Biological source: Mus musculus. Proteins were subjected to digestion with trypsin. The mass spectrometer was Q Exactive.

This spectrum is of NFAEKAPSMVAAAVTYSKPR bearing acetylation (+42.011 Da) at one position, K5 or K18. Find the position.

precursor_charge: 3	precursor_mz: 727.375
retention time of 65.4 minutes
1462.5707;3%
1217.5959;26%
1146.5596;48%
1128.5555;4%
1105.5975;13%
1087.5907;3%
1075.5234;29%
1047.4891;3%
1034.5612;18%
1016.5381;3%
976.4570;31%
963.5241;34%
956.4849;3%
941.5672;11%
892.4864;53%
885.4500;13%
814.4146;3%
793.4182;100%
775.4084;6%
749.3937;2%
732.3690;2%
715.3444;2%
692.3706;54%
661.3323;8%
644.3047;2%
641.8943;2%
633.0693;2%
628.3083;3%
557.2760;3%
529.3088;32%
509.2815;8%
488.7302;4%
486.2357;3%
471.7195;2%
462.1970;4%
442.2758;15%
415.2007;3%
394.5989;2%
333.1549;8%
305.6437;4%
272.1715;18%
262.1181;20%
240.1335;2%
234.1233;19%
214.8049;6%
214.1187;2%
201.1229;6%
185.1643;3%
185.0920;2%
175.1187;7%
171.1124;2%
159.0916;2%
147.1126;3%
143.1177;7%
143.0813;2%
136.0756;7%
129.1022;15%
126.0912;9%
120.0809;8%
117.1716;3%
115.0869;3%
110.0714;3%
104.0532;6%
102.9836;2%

On the basis of y5 at 692.3706, y6 at 793.4182 and y7 at 892.4864, the site that fits is K18, not K5. The site is K18: NFAEKAPSMVAAAVTYSK(ac)PR.

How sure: high
Annotation: 104.0532 imm(M), 115.0869 internal-AA-CO, 120.0809 imm(F), 126.0912 imm(K(ac)-NH3), 136.0756 imm(Y), 143.0813 internal-AA, 143.1177 imm(K(ac)), 171.1124 internal-VA, 175.1187 y1, 185.0920 internal-PS, 201.1229 internal-VT, 214.1187 internal-AAA, 234.1233 a2, 262.1181 b2, 272.1715 y2, 333.1549 b3, 415.2007 internal-PSMV, 442.2758 y3, 462.1970 b4, 486.2357 internal-PSMVA, 488.7302 b9²⁺, 529.3088 y4, 557.2760 internal-PSMVAA, 644.3047 b6-NH3, 661.3323 b6, 692.3706 y5, 775.4084 y6-H2O, 793.4182 y6, 892.4864 y7, 963.5241 y8, 976.4570 b9, 1034.5612 y9, 1075.5234 b10, 1087.5907 y10-H2O, 1105.5975 y10, 1128.5555 b11-H2O, 1146.5596 b11, 1217.5959 b12